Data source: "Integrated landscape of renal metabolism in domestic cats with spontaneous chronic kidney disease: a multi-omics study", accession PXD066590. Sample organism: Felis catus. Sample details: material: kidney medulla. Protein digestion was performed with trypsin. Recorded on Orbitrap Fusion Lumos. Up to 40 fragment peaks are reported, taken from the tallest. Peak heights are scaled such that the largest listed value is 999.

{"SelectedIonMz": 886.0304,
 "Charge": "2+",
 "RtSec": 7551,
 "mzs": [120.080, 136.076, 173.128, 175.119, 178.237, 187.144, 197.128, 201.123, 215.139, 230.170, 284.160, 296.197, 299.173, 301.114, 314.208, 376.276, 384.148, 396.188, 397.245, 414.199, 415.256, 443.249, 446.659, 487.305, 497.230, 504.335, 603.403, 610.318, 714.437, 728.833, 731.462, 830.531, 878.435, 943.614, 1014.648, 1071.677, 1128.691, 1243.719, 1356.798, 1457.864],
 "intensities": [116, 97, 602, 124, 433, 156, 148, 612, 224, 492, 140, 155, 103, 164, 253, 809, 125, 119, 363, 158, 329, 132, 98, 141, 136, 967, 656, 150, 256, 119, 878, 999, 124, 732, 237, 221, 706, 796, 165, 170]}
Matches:
#1 SIITLDGGALVQVQK(tmt) - 99%
Modifications: a TMT 6/10/11-plex tag on K15
Theoretical neutral mass: 1770.0454 Da
Mass error: +0.5 ppm
Share of listed intensity explained: 86%
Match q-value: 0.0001
Species: Felis catus
Ions assigned:
830.531: y5+
504.335: y2+
731.462: y4+
376.276: y1+
1243.719: y10+
943.614: y6+
1128.691: y9+
603.403: y3+
201.123: b2+
173.128: a2+
230.170: whole tag
397.245: b4-H2O+
415.256: b4+
714.437: y4-NH3+
314.208: b3+
1014.648: y7+
215.139: IT internal
1071.677: y8+
1457.864: y12+
1356.798: y11+
301.114: DGGA internal
187.144: IT-CO internal
296.197: b3-H2O+
197.128: IT-H2O internal
487.305: y2-NH3+
443.249: ITLD internal
299.173: GGAL internal